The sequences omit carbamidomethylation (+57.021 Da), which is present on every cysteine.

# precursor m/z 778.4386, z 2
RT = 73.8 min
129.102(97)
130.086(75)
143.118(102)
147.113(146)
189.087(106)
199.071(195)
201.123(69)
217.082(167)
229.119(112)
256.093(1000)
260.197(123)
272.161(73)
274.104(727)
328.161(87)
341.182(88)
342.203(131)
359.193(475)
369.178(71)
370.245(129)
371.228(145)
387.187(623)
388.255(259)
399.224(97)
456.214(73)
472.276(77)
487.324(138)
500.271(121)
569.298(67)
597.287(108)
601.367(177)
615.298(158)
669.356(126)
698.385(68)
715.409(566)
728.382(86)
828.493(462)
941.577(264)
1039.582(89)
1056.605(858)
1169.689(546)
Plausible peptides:
#1 DTGLIDLINNVQLK - 99%
Mass error: +0.6 ppm
Intensity explained: 95%
Cleavages seen: 12 of 13
Residues whose order the peaks leave open: D1-T2
Labelled peaks:
| m/z | ion |
|---|---|
| 147.11 | y1 |
| 260.20 | y2 |
| 388.26 | y3 |
| 487.32 | y4 |
| 601.37 | y5 |
| 715.41 | y6 |
| 828.49 | y7 |
| 941.58 | y8 |
| 1056.61 | y9 |
| 1169.69 | y10 |
| 217.08 | b2 |
| 274.10 | b3 |
| 387.19 | b4 |
| 500.27 | b5 |
| 615.30 | b6 |
| 728.38 | b7 |
| 129.10 | y1-H2O |
| 130.09 | y1-NH3 |
| 370.25 | y3-H2O |
| 371.23 | y3-NH3 |
| 698.39 | y6-NH3 |
| 1039.58 | y9-NH3 |
| 199.07 | b2-H2O |
| 256.09 | b3-H2O |
| 369.18 | b4-H2O |
| 597.29 | b6-H2O |
| 189.09 | a2 |
| 359.19 | a4 |
| 472.28 | a5 |
| 201.12 | int. ID-CO |
| 229.12 | int. ID |
| 272.16 | int. TGL |
| 328.16 | int. NNV |
| 342.20 | int. LID |
| 399.22 | int. GLID |

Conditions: The digesting enzyme was trypsin. Which instrument and fragmentation? Orbitrap Exploris 480 and HCD.